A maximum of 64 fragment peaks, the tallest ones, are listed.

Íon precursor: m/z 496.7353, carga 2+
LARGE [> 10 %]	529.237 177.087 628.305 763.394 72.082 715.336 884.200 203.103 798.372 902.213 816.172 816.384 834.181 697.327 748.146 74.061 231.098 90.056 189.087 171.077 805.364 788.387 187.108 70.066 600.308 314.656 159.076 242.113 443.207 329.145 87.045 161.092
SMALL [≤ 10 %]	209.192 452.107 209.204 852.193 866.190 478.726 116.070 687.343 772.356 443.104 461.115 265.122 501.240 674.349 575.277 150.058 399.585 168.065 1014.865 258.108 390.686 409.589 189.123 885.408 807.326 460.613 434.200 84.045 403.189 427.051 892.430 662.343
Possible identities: {"RENEVSTSA": "near certain"}
Mods: none; Elemental formula: C38H65N13O18; Calculated monoisotopic mass: 991.4571 Da; Mass error: -1.0 ppm; Bond coverage: 5 of 8; Order taken from the database: R1-E4
Peak assignments: V immonium at 72.082, T immonium at 74.061, E-H2O immonium at 84.045, y1 at 90.056, y2-H2O at 159.076, internal ST-CO at 161.092, internal ST-H2O at 171.077, y2 at 177.087, internal VS at 187.108, internal ST at 189.087, b4²⁺ at 265.122, b5²⁺ at 314.656, b8-H2O²⁺ at 443.207, a4 at 501.240, b4 at 529.237, a5 at 600.308, b5 at 628.305, a6 at 687.343, b6-H2O at 697.327, b6 at 715.336, a7 at 788.387, b7-H2O at 798.372, b7 at 816.384, b8-H2O at 885.408

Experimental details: Sample source (organism): Homo sapiens. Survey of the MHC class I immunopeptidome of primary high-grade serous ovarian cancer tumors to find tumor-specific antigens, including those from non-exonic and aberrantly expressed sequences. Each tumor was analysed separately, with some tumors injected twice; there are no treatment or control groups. The peptides were analyzed without enzymatic digestion. Instrument = Q Exactive HF.